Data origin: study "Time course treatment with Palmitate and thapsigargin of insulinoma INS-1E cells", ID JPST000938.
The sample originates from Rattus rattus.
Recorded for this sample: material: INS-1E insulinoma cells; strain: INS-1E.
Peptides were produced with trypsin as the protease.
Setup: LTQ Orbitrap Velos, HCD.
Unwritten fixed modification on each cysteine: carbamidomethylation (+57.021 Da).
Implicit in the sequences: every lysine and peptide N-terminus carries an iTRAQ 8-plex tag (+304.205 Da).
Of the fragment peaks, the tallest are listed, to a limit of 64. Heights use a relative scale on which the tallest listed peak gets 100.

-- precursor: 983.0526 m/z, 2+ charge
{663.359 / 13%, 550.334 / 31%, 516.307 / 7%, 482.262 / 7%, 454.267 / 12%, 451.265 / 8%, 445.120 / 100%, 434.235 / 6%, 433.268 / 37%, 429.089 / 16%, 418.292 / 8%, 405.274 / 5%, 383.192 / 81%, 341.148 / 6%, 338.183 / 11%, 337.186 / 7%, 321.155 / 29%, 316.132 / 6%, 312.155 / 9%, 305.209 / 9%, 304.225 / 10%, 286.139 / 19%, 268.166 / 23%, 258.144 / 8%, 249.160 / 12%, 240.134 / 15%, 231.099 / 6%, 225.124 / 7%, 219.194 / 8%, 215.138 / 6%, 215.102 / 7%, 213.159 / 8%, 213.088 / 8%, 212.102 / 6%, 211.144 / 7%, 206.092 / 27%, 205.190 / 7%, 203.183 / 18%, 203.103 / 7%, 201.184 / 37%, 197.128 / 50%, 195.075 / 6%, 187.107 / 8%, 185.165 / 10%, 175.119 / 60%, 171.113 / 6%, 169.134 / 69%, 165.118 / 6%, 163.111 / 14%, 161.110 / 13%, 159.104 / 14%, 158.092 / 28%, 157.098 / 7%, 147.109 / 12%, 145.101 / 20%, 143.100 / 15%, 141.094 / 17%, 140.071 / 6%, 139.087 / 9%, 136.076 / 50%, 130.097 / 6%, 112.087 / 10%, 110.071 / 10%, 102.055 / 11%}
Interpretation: QTELGSLPVADVLYR
Assignment confidence: fairly confident
Molecular formula: C81[13C]7H145N22[15N]O27; Error: +1.1 ppm; Explained intensity: 42%; Precursor neutral mass: 1964.091 Da; Order not shown by the fragments: T2-E3, L4-D11
Marked peaks: 175.12 = y1+ | 338.18 = y2+ | 451.27 = y3+ | 550.33 = y4+ | 433.27 = b1+ | 663.36 = b3+ | 158.09 = y1-NH3+ | 321.16 = y2-NH3+ | 434.24 = y3-NH3+ | 516.31 = b2-H2O+ | 405.27 = a1+ | 240.13 = int. LGS-H2O | 258.14 = int. LGS | 268.17 = int. PVA | 286.14 = int. VAD | 383.19 = int. PVAD | 482.26 = int. PVADV | 102.06 = Imm-E | 112.09 = Imm-R-NH3 | 136.08 = Imm-Y | 305.21 = cleaved tag